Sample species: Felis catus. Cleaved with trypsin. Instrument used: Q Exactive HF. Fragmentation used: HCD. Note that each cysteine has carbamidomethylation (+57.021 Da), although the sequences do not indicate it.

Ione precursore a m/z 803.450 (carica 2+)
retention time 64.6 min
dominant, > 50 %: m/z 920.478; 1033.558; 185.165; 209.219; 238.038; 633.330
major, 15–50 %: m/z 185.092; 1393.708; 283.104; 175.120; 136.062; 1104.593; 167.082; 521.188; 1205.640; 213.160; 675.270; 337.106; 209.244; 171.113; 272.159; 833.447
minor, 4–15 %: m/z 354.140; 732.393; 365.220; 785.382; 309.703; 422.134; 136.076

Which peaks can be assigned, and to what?
175.120 -> y1+ | 185.165 -> a2+ | 213.160 -> b2+ | 272.159 -> ALS internal | 633.330 -> y6+ | 732.393 -> y7+ | 833.447 -> y8+ | 920.478 -> y9+ | 1033.558 -> y10+ | 1104.593 -> y11+ | 1205.640 -> y12+ | 1393.708 -> y14+

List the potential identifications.
VLSTTALSTVSSGVQR
Assignment confidence: confident

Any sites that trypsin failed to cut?
Zero.

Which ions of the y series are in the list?
y1, y6, y7, y8, y9, y10, y11, y12 and y14.